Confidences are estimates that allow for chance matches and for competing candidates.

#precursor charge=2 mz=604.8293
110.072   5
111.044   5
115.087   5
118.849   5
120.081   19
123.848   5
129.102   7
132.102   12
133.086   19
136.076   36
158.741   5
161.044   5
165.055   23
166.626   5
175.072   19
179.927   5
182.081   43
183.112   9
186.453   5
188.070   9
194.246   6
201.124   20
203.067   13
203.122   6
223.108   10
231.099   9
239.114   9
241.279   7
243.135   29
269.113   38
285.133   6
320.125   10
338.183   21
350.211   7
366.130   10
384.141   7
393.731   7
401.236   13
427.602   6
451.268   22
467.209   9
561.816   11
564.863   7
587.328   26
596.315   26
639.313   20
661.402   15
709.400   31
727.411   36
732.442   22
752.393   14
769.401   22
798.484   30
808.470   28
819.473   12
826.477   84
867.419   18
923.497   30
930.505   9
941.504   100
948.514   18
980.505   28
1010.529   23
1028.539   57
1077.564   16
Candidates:
- THVLPIASEEL	very high, 99%
Elemental formula: C54H89N13O18; Calculated mass: 1207.6449 Da; Error: -0.7 ppm; Bonds covered: 8 of 10; Species: Homo sapiens; Residues the ladder does not order: T1-H2, P5-I6
Annotation:
y2-18	243.135
precursor-17^2	596.315
b7	732.442
b4	451.268
b3	338.183
b9	948.514
b10	1077.564
b6	661.402
b8-18^2	401.236
b8	819.473
y1	132.102
b9-18	930.505
b2	239.114
Imm-H	110.072
Apparently also in the isolation window: ETIRNLVDSY (2+, m/z 605.31): y1 182.081, b2 231.099, y2 269.113, y3 384.141, b6 727.411, b7 826.477, b8 941.504, b9 1028.539

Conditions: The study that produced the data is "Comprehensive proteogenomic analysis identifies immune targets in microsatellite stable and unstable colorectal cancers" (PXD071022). Species: Homo sapiens. Conditions of this sample: material: primary tumor tissue (colon); clinical group: colorectal adenocarcinoma; extract: HLA class I peptides (W6/32 immunoprecipitation). Protease treatment was omitted before the peptides were measured. Acquired on Orbitrap Ascend.